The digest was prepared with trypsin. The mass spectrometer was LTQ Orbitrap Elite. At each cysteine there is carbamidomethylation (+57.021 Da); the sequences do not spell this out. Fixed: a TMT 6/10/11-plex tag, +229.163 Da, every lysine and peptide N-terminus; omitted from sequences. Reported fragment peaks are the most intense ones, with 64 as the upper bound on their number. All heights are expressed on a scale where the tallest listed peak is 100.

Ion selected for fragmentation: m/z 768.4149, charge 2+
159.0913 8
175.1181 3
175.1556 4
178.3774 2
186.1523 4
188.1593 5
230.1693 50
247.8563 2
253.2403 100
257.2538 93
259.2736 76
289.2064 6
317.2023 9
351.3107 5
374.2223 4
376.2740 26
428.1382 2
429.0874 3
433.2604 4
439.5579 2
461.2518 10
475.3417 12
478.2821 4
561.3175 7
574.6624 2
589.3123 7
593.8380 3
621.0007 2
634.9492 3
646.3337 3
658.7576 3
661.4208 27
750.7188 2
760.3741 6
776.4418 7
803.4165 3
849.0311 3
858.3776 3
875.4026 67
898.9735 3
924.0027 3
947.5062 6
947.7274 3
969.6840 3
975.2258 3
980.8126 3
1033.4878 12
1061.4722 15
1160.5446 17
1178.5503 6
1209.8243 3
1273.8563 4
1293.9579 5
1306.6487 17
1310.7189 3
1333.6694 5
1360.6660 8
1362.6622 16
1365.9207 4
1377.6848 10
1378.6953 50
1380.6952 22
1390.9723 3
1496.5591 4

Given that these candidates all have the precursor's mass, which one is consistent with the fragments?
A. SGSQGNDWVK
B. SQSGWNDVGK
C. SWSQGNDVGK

A. Count the b and y ions that match: 14 for A, 5 for B and 3 for C.

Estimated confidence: 0.99
Assignments:
159.0913,imm. W
230.1693,whole tag
289.2064,a1
317.2023,b1
374.2223,b2
376.2740,y1
433.2604,a3
461.2518,b3
475.3417,y2
561.3175,a4
589.3123,b4
646.3337,b5
661.4208,y3
760.3741,b6
776.4418,y4
858.3776,b7-NH3
875.4026,b7
947.5062,y6
1033.4878,a8
1061.4722,b8
1160.5446,b9